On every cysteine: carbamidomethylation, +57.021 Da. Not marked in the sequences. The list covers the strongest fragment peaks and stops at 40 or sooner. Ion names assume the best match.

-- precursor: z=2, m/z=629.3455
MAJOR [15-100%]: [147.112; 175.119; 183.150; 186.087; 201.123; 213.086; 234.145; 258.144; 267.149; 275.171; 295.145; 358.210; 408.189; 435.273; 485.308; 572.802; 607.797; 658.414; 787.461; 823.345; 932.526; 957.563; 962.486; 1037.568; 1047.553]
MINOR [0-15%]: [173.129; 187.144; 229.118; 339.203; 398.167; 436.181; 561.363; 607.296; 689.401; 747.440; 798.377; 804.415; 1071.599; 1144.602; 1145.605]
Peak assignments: 147.112 y(1); 234.145 y(2); 561.363 y(5); 747.440 y(6); 932.526 y(8); 1047.553 y(9); 1144.602 y(10); 572.802 y(10)²⁺; 798.377 b(7); 183.150 a(2); 398.167 internal PDGQ; 1145.605 y(10)+i
Peptide candidates:
1. LPDGQWTLISK	99%
Mods: none | Molecular formula: C58H92N14O17 | Mass error: -0.0 ppm | Matched intensity: 28% | Bonds covered: 8 of 10 | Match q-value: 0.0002 | Neutral mass: 1256.676 Da

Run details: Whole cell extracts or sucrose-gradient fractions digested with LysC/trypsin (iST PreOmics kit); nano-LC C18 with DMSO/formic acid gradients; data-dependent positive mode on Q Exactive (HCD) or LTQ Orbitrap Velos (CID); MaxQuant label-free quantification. Protease used: trypsin. Precursors were fragmented using HCD.